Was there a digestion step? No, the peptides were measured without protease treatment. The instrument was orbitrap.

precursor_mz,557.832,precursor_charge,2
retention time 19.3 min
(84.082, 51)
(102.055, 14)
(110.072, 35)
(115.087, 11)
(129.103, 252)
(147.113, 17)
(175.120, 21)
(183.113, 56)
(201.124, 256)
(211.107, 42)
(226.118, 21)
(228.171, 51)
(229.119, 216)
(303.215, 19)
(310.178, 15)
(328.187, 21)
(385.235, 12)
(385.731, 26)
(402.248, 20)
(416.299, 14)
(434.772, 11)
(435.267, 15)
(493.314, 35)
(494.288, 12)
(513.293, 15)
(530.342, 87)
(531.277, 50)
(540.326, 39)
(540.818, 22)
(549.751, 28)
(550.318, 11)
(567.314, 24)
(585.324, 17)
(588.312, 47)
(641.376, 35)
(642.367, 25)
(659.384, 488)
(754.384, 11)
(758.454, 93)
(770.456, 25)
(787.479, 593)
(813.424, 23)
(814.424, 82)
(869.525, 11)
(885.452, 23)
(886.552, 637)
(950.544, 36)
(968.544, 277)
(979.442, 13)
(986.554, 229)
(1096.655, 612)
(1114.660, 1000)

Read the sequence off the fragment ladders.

The uncharged mass of the precursor at m/z 557.832 (2+) is 1113.649 Da.

Starting from water plus a proton (19.018), the y series reads from the C-terminus:
y1 147.113: +128.095 = K
y2 303.215: +156.102 = R
y3 416.299: +113.084 = L/I
y4 530.342: +114.043 = N
y5 659.384: +129.042 = E
y6 787.479: +128.095 = K
y7 886.552: +99.073 = V
MH+ - last y ion: 228.10 = a gap (could be D + L/I, or E + V, or M + P, or N + N, in either order)

b ladder from the N-terminus, baseline proton = 1.007:
b2 229.119: +228.112 = a gap (could be D + L/I, or E + V, or M + P, in either order)
b3 328.187: +99.068 = V
b5 585.324: +257.137 = a gap (could be E + K, or R + T, in either order)

Reading, N- to C-terminus: [228.112 Da]VKENLRK (unresolved stretches are given as masses). I and L are not distinguished.

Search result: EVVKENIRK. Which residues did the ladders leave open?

- EV: calculated 228.111, observed 228.112
Its calculated mass is 1113.651 Da, and the precursor gives 1113.649.

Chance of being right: 0.99
Matched peaks:
- y1, 147.113
- y2, 303.215
- y3, 416.299
- y4, 530.342
- y5, 659.384
- y6, 787.479
- y7, 886.552
- y8++, 493.314
- b2, 229.119
- b3, 328.187
- b5, 585.324
- y1-H2O, 129.103
- y5-H2O, 641.376
- y6-NH3, 770.456
- y6-H2O++, 385.235
- y6-NH3++, 385.731
- y7-NH3, 869.525
- y7-H2O++, 434.772
- y7-NH3++, 435.267
- b2-H2O, 211.107
- b3-H2O, 310.178
- b5-H2O, 567.314
- b8-H2O, 950.544
- a1, 102.055
- a2, 201.124
- prec, 1114.660
- int(VK), 228.171
- K-NH3 immonium, 84.082